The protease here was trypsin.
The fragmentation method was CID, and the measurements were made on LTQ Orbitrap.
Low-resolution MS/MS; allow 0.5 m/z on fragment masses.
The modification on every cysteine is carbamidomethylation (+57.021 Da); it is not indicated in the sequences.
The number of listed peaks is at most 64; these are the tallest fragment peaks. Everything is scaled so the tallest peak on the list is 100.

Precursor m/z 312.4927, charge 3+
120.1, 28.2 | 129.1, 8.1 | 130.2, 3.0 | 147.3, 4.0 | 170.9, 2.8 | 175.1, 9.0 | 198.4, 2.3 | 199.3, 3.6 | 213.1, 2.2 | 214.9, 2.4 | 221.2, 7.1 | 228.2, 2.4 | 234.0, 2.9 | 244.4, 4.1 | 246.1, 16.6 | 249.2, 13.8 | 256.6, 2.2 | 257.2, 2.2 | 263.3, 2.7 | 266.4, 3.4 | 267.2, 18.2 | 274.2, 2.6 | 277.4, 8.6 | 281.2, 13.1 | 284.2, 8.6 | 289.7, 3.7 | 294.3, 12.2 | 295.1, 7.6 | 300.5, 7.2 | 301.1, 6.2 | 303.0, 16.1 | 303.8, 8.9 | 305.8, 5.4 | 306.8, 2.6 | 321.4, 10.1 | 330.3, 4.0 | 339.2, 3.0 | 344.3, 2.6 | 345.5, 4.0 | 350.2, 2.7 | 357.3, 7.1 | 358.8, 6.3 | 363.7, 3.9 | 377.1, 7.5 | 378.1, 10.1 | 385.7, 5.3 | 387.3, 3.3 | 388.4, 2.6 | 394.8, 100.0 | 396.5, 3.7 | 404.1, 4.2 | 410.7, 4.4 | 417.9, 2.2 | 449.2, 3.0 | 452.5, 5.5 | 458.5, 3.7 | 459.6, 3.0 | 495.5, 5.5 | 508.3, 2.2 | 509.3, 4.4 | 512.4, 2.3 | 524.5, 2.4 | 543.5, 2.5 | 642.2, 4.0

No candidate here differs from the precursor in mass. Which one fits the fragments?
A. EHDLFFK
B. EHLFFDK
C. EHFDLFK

Candidate A, EHDLFFK.

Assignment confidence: high, 95%
Explained peaks:
- 120.1: imm F
- 129.1: y1-H2O
- 147.3: y1
- 249.2: b2-H2O
- 267.2: b2
- 294.3: y2
- 394.8: y6-H2O++ or b6++